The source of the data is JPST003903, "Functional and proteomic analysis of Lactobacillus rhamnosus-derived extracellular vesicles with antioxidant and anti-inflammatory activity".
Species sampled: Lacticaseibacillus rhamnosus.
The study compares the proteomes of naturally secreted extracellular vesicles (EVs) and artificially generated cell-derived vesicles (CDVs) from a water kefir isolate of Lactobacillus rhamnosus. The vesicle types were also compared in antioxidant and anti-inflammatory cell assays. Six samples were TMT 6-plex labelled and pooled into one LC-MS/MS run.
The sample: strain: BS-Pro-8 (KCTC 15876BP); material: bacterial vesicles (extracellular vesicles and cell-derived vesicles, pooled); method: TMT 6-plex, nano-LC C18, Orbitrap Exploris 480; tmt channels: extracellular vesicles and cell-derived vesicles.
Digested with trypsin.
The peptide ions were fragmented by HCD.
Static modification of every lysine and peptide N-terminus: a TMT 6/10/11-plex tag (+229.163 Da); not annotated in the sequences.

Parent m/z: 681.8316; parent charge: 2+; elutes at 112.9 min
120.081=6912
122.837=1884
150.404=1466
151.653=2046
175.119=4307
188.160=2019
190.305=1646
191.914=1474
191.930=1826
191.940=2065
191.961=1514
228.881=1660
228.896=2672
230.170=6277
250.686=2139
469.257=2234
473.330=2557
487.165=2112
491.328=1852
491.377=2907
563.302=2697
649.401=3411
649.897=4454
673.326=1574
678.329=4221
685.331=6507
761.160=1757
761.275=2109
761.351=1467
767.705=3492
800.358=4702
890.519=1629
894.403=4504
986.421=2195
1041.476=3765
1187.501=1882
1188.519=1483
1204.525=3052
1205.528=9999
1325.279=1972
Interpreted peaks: {"175.119": "y1 +R", "469.257": "y3 +FF", "685.331": "y5 +SE", "800.358": "y6 +D", "986.421": "y8 +AD", "563.302": "b3 +FAD", "678.329": "b4 +D", "894.403": "b6 +SE", "1041.476": "b7 +F", "120.081": "imm. F", "230.170": "intact tag"}
Suggested sequence: FADDSEFFR (very strong)
PTMs: only the fixed ones
Intensity explained: 41%
Backbone bonds with an ion: 6 of 8
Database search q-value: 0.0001
Observed mass: 1361.649 Da